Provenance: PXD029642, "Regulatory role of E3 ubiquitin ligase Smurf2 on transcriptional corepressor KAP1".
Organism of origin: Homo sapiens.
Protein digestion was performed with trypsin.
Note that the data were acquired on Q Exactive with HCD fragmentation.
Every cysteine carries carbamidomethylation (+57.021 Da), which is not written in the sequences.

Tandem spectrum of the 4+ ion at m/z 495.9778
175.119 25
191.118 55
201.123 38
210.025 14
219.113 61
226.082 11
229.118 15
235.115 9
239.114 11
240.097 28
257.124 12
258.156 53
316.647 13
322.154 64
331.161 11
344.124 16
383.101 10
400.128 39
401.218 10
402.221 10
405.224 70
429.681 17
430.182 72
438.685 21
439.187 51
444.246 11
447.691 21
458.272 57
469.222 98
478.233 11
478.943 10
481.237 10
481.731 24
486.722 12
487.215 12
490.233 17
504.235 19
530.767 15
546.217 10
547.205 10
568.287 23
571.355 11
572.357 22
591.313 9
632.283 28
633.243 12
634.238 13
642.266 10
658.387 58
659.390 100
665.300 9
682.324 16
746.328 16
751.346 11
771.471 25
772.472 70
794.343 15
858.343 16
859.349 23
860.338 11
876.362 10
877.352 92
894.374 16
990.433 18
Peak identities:
ion	m/z
y3	469.222
b7-NH3	877.352
y3-CH4SO	405.224
y2	322.154
y2-CH4SO	258.156
b3-NH3	400.128
y4	632.283
b2-NH3	240.097
y1	175.119
y4-CH4SO	568.287
b7++	447.691
b7-H2O++	438.685
b8++	504.235
b8-NH3	990.433
y6-NH3++	429.681
b7	894.374
y6-NH3	858.343
y5	746.328
y4++	316.647
b2	257.124
b5-H2O	633.243
internal SKD	331.161
internal SKDI	444.246
b2-H2O	239.114
b4-H2O	546.217
b7-H2O	876.362
y3++	235.115
Call: QQCFSKDIVENYFM(+15.99)R
P(correct): 99%
Mods: oxidation on M14; Explained intensity: 45%; Bond coverage: 8 of 14; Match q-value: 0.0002; Protein match: Transcription intermediary factor 1-beta (TRIM28, Q13263); Location: 122-136; Neutral mass: 1979.882 Da; Order taken from the database: C3-D7, V9-E10